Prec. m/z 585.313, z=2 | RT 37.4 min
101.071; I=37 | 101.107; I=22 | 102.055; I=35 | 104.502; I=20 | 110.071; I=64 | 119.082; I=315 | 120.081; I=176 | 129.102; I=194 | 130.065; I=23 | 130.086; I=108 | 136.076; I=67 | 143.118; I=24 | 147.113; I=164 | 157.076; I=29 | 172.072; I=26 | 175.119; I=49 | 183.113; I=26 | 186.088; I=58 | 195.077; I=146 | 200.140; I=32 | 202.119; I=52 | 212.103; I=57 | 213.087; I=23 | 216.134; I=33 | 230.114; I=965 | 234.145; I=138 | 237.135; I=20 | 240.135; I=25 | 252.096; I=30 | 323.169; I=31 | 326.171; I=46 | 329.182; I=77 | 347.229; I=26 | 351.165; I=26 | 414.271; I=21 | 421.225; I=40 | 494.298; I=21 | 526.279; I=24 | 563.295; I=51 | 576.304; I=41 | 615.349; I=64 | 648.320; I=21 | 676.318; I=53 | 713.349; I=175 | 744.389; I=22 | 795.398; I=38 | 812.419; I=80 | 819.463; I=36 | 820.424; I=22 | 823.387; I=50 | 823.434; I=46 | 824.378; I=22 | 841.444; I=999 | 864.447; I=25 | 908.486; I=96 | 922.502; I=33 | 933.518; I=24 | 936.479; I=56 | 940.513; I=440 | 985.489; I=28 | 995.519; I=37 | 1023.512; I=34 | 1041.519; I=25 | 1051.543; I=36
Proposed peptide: TQVPEVFLSK and a sodium ion in place of a proton (+21.982 Da), position not fixed by the fragments (high)
Protein match: Vitamin D-binding protein (Gc, P21614)
Fragment annotation: [(101.071, "imm Q"), (101.107, "imm K"), (120.081, "imm F"), (129.102, "y1-H2O"), (130.086, "y1-NH3"), (147.113, "y1"), (202.119, "a2"), (212.103, "b2-H2O"), (213.087, "b2-NH3"), (216.134, "y2-H2O"), (230.114, "b2"), (234.145, "y2"), (329.182, "b3"), (347.229, "y3"), (421.225, "y7²⁺"), (494.298, "y4"), (526.279, "y9-NH3²⁺"), (576.304, "precursor-H2O²⁺"), (744.389, "y6"), (823.434, "y7-H2O"), (841.444, "y7"), (908.486, "a8"), (922.502, "y8-H2O"), (936.479, "b8"), (940.513, "y8"), (995.519, "a9"), (1023.512, "b9"), (1051.543, "y9-NH3")]

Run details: Sample source (organism): Mus musculus. Sample details: material: blood plasma. Peptides were generated by digestion with trypsin. The technique used to fragment the peptides was HCD.